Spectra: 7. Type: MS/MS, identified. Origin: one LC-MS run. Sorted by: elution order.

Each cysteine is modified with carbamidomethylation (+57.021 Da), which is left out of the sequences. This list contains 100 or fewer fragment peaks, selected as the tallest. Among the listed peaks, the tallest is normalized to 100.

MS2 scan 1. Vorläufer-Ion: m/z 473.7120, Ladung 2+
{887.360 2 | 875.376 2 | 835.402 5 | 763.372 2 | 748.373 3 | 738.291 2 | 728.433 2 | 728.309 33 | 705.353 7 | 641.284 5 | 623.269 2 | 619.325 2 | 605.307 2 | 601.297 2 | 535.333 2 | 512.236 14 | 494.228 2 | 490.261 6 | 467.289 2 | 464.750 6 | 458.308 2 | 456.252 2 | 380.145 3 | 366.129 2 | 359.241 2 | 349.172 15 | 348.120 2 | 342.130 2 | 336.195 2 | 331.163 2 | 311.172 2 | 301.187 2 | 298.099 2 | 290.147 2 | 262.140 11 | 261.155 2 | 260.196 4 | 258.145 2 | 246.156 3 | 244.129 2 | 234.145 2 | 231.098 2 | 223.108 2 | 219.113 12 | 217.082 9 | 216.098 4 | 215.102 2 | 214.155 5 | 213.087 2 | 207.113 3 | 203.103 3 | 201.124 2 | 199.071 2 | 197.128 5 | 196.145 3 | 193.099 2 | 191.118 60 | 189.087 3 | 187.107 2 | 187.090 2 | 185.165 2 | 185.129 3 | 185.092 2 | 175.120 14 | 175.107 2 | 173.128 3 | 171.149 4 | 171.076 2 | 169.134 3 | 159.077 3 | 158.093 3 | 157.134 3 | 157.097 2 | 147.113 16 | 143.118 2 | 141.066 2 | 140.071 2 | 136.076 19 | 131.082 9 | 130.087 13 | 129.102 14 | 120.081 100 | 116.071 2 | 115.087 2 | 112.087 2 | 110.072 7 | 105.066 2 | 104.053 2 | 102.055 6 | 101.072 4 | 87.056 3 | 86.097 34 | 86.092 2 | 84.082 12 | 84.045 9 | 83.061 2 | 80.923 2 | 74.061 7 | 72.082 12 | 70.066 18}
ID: AFSEYSDK (99%)
Elemental formula: C42H59N9O16
Theoretical neutral mass: 945.4080 Da
Fragment ions: 120.08 -> imm. F, 191.12 -> a2, 728.31 -> y6, 136.08 -> imm. Y, 147.11 -> y1, 349.17 -> y3, 512.24 -> y4, 129.10 -> y1-H2O, 130.09 -> y1-NH3, 84.08 -> imm. K-NH3, 219.11 -> b2, 262.14 -> y2, 217.08 -> SE internal, 84.05 -> imm. E-H2O, 102.06 -> imm. E, 641.28 -> y5, 189.09 -> SE-CO internal, 380.15 -> SEY internal, 875.38 -> y7, 348.12 -> YSD-H2O internal, 623.27 -> y5-H2O, 331.16 -> y3-H2O, 366.13 -> YSD internal, 494.23 -> y4-H2O, 244.13 -> y2-H2O, 199.07 -> SE-H2O internal

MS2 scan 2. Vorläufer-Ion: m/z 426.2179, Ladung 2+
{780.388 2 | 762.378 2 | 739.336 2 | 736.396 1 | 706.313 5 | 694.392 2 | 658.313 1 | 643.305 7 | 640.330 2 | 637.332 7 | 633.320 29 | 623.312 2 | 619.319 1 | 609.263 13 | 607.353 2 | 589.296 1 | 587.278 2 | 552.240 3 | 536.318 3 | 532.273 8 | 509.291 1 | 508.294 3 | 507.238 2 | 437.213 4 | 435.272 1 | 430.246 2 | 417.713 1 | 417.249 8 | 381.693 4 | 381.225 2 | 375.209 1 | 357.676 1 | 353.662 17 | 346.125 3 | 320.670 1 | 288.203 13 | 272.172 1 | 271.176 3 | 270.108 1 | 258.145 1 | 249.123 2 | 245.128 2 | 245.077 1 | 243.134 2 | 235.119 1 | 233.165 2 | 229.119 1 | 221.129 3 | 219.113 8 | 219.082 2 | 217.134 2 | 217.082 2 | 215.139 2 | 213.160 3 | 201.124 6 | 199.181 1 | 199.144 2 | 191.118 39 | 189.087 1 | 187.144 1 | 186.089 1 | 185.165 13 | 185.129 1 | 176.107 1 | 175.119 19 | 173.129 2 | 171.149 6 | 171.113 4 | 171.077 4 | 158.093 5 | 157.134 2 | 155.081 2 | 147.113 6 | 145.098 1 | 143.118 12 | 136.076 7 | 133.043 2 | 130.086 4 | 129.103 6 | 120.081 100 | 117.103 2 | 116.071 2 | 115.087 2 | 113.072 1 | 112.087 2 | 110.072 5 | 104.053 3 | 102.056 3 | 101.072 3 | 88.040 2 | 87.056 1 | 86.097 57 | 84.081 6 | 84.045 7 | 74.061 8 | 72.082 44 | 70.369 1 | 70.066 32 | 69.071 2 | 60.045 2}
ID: AFTDELR (99%)
Elemental formula: C37H58N10O13
Theoretical neutral mass: 850.4185 Da
Fragment ions: 120.08 -> imm. F, 86.10 -> imm. L/I, 191.12 -> a2, 633.32 -> y5, 175.12 -> y1, 288.20 -> y2, 417.25 -> y3, 532.27 -> y4, 219.11 -> b2, 74.06 -> imm. T, 84.05 -> imm. E-H2O, 158.09 -> y1-NH3, 381.69 -> y6-H2O(2+), 102.06 -> imm. E, 221.13 -> FT-CO internal, 346.13 -> TDE internal, 271.18 -> y2-NH3, 215.14 -> EL-CO internal, 112.09 -> imm. R-NH3, 243.13 -> EL internal, 217.08 -> TD internal, 88.04 -> imm. D, 762.38 -> y6-H2O, 780.39 -> y6, 249.12 -> FT internal, 189.09 -> TD-CO internal, 245.08 -> DE internal
Probable co-eluting peptide: FPGDFDR, 2+, precursor 427.20. Ions: 245.13 -> b2, 437.21 -> y3, 552.24 -> y4, 609.26 -> y5, 706.31 -> y6

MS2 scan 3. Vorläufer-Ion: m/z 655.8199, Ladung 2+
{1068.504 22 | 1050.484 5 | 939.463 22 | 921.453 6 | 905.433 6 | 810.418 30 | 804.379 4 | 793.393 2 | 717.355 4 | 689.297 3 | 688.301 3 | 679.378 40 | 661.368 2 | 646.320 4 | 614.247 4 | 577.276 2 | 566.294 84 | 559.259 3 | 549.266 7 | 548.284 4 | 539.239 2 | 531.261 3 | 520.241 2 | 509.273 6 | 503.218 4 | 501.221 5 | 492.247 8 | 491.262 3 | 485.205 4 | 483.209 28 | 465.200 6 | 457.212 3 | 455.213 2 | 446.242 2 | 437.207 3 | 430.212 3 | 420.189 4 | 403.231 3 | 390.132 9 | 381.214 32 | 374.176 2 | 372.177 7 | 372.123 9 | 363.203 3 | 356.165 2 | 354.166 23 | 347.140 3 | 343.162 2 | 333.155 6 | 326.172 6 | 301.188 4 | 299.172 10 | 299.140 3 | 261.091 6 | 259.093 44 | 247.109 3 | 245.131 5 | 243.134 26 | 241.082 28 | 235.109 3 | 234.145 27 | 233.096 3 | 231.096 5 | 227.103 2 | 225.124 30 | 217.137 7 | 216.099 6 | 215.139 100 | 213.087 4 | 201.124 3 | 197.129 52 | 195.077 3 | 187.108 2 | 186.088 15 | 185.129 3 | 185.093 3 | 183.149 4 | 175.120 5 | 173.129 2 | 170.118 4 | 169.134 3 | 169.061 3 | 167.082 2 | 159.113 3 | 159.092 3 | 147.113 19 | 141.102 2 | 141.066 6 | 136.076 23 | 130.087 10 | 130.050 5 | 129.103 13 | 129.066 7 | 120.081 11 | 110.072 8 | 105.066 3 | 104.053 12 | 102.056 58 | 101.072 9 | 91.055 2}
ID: ELEEMIGQFSK (99%)
Elemental formula: C57H91N13O20S
Theoretical neutral mass: 1309.6224 Da
Fragment ions: 215.14 -> a2, 566.29 -> y5, 102.06 -> a1, 259.09 -> EE internal, 679.38 -> y6, 381.21 -> y3, 810.42 -> y7, 225.12 -> b2-H2O, 483.21 -> b4-H2O, 241.08 -> EE-H2O internal, 234.15 -> y2, 243.13 -> b2, 354.17 -> b3-H2O, 1068.50 -> y9, 939.46 -> y8, 147.11 -> y1, 186.09 -> GQ internal, 129.10 -> y1-H2O, 104.05 -> imm. M, 120.08 -> imm. F, 130.09 -> y1-NH3, 299.17 -> IGQ internal, 101.07 -> imm. Q, 372.12 -> EEM-H2O internal, 390.13 -> EEM internal, 492.25 -> y4-NH3, 372.18 -> b3, 217.14 -> MI-CO internal, 549.27 -> y5-NH3, 921.45 -> y8-H2O, 333.16 -> GQF internal, 509.27 -> y4, 261.09 -> EM internal, 1050.48 -> y9-H2O, 231.10 -> EE-CO internal, 245.13 -> MI internal, 501.22 -> b4, 548.28 -> y5-H2O, 420.19 -> GQFS internal, 503.22 -> LEEM internal, 614.25 -> b5-H2O, 430.21 -> MIGQ internal, 363.20 -> y3-H2O, 235.11 -> FS internal, 491.26 -> y4-H2O, 233.10 -> EM-CO internal, 793.39 -> y7-NH3, 356.17 -> EMI-H2O internal, 446.24 -> IGQF internal, 374.18 -> EMI internal, 661.37 -> y6-H2O

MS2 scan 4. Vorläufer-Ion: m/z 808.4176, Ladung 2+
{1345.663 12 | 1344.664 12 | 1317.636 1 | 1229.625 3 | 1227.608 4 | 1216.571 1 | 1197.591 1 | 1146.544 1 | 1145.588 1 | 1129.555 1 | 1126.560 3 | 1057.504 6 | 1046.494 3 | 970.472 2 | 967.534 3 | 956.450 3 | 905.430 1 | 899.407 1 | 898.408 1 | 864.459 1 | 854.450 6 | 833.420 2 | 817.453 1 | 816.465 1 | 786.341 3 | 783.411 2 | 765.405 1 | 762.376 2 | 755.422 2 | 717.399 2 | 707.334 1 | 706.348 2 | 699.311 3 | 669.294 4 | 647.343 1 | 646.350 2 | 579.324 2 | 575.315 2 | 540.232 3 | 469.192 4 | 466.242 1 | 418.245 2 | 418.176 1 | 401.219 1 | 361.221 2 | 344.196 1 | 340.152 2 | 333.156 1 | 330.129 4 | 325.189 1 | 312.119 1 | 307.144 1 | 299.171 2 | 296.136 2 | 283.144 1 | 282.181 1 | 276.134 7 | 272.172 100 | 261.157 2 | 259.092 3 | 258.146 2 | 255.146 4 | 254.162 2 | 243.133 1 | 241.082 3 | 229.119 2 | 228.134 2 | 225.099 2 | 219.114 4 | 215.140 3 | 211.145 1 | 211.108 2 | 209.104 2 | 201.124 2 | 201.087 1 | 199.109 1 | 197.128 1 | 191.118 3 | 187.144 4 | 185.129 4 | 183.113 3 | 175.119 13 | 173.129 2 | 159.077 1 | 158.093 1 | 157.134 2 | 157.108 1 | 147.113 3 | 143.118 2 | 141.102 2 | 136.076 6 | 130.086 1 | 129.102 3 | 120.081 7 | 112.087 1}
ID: FAGIGISHALFDDPR (99%)
Elemental formula: C74H110N20O21
Theoretical neutral mass: 1614.8154 Da
Fragment ions: 272.17 -> y2, 175.12 -> y1, 1345.66 -> b13 iso1, 1344.66 -> b13, 276.13 -> b3, 120.08 -> imm. F, 1057.50 -> y9, 854.45 -> b9, 219.11 -> b2, 255.15 -> y2-NH3, 185.13 -> AL internal, 1227.61 -> y11, 191.12 -> a2, 1229.63 -> b12, 183.11 -> IS-H2O internal, 967.53 -> b10, 970.47 -> y8, 646.35 -> b7, 833.42 -> y7, 201.12 -> IS internal, 755.42 -> a8, 762.38 -> y6, 228.13 -> GIG internal, 296.14 -> SHA internal, 783.41 -> b8, 225.10 -> SH internal, 209.10 -> HA internal, 299.17 -> AGIG internal, 157.13 -> AL-CO internal, 254.16 -> y2-H2O, 173.13 -> IS-CO internal, 261.16 -> LF internal, 258.15 -> GIS internal, 158.09 -> y1-NH3, 765.41 -> b8-H2O, 112.09 -> imm. R-NH3, 157.11 -> y1-H2O

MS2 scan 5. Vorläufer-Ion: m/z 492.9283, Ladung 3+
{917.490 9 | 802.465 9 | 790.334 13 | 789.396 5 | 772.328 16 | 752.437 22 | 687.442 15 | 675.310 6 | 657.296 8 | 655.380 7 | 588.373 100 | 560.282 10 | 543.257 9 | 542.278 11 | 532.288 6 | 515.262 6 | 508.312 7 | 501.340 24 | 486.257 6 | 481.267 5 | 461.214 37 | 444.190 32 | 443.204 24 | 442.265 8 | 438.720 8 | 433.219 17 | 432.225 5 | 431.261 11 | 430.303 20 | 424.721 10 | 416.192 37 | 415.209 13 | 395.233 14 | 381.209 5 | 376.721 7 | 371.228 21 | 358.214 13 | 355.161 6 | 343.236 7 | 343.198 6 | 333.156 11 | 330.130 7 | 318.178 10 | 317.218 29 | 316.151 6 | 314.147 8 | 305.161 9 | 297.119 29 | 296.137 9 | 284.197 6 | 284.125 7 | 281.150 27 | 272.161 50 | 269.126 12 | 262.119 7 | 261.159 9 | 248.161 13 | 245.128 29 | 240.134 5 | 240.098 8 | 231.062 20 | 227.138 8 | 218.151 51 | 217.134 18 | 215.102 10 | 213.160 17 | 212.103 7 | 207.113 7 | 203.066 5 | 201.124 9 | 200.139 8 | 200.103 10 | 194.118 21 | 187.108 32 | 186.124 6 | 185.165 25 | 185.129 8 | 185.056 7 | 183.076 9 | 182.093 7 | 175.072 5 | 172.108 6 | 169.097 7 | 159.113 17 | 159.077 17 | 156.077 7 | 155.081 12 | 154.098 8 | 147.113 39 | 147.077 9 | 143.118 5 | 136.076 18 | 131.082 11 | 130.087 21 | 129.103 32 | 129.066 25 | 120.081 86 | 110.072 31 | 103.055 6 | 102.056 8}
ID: QAGGFVDDVSALVAK (99%)
Elemental formula: C65H105N17O22
Theoretical neutral mass: 1475.7620 Da
Fragment ions: 588.37 -> y6, 120.08 -> imm. F, 218.15 -> y2, 272.16 -> SAL internal, 147.11 -> y1, 461.21 -> b5, 129.10 -> y1-H2O, 187.11 -> VS internal, 444.19 -> b5-NH3, 317.22 -> y3, 297.12 -> b4-NH3, 185.17 -> LV-CO internal, 129.07 -> AG internal, 443.20 -> b5-H2O, 501.34 -> y5, 130.09 -> y1-NH3, 371.23 -> VSAL internal, 430.30 -> y4, 231.06 -> DD internal, 213.16 -> LV internal, 159.11 -> y3(2+), 433.22 -> a5, 159.08 -> SA internal, 772.33 -> b8-H2O, 687.44 -> y7, 790.33 -> b8, 333.16 -> AGGF internal, 542.28 -> b6-H2O, 131.08 -> SA-CO internal, 215.10 -> VD internal, 560.28 -> b6, 200.10 -> b2, 917.49 -> y9, 296.14 -> b4-H2O, 802.47 -> y8, 183.08 -> b2-NH3, 543.26 -> b6-NH3, 201.12 -> y2-NH3, 185.13 -> AL internal, 240.10 -> b3-NH3, 314.15 -> b4, 657.30 -> b7-H2O, 200.14 -> y2-H2O, 330.13 -> VDD internal, 182.09 -> b2-H2O, 169.10 -> VS-H2O internal, 262.12 -> GGF internal, 172.11 -> a2, 284.20 -> ALV internal, 675.31 -> b7, 532.29 -> a6, 203.07 -> DD-CO internal

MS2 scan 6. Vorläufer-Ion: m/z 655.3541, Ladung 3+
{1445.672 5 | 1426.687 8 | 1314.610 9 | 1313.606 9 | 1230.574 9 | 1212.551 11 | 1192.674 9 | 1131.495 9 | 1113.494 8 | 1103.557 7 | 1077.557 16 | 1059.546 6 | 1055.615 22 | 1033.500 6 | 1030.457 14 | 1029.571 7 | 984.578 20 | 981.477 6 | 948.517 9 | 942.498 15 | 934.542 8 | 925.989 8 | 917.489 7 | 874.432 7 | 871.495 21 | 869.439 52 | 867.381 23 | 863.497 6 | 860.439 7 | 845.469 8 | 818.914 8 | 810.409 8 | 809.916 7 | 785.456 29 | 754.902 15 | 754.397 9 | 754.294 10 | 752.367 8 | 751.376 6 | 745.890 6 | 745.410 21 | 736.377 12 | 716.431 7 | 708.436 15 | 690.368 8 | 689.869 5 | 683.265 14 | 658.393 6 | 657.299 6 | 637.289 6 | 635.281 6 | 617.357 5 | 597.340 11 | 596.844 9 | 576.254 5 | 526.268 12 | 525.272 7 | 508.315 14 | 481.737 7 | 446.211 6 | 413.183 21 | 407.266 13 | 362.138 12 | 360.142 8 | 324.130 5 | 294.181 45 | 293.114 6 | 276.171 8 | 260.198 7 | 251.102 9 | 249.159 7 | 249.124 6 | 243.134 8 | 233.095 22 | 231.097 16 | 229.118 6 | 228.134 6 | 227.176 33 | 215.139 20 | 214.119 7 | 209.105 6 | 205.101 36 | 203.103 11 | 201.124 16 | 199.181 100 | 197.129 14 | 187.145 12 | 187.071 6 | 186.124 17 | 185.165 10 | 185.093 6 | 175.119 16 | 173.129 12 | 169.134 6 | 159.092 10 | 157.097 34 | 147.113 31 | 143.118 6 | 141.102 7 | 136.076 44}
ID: LLTEEGEHALYTVTLFK (99%)
Elemental formula: C91H142N20O28
Theoretical neutral mass: 1963.0302 Da
Fragment ions: 199.18 -> a2, 869.44 -> y15(2+), 294.18 -> y2, 136.08 -> imm. Y, 227.18 -> b2, 147.11 -> y1, 1055.62 -> y9, 871.50 -> y7, 984.58 -> y8, 708.44 -> y6, 754.90 -> y13(2+) iso1, 508.32 -> y4, 407.27 -> y3, 597.34 -> y10(2+) iso1, 596.84 -> y10(2+), 754.40 -> y13(2+), 1192.67 -> y10, 276.17 -> y2-H2O, 818.91 -> y14(2+), 925.99 -> y16(2+), 360.14 -> TEE internal, 690.37 -> y12(2+) iso1, 810.41 -> y14-NH3(2+), 809.92 -> y14-H2O(2+), 481.74 -> b9-H2O(2+), 860.44 -> y15-H2O(2+), 446.21 -> b8-H2O(2+), 689.87 -> y12(2+), 324.13 -> GEH internal
Probable co-eluting peptide: TMEYPWEIIK, 2+, precursor 655.33. Ions: 233.10 -> b2, 260.20 -> y2, 362.14 -> b3, 785.46 -> y6, 948.52 -> y7, 1077.56 -> y8

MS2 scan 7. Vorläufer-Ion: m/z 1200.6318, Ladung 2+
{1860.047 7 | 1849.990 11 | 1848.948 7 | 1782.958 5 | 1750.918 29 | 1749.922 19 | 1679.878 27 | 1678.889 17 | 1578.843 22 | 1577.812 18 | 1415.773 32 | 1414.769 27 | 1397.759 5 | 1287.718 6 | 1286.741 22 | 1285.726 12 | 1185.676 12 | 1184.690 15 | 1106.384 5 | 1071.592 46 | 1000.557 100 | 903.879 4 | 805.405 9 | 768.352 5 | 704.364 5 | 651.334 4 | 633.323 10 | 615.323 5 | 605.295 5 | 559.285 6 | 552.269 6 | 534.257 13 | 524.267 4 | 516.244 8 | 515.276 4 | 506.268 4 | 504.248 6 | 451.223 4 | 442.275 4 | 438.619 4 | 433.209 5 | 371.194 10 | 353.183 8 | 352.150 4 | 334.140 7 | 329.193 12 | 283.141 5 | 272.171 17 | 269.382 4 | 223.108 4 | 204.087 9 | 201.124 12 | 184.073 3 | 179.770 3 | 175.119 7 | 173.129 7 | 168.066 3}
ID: TVTSYVATYETLAPGQYLLGPR (99%)
Elemental formula: C110H170N26O34
Theoretical neutral mass: 2399.2373 Da
Fragment ions: 1000.56 -> y9, 1071.59 -> y10, 1415.77 -> y13 iso1, 1750.92 -> y16 iso1, 1414.77 -> y13, 1749.92 -> y16, 1577.81 -> y14, 272.17 -> y2, 1678.89 -> y15, 1184.69 -> y11, 534.26 -> b5-H2O, 1285.73 -> y12, 201.12 -> b2, 329.19 -> y3, 633.32 -> b6-H2O, 371.19 -> b4-H2O, 805.41 -> b8-H2O, 334.14 -> TSY-H2O internal, 173.13 -> a2, 175.12 -> y1, 552.27 -> b5, 559.29 -> PGQYL internal, 704.36 -> b7-H2O, 1397.76 -> y13-NH3, 283.14 -> PGQ internal, 651.33 -> b6, 352.15 -> TSY internal, 442.28 -> y4

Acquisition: Digestion of the proteins employed trypsin. The data were collected using HCD fragmentation.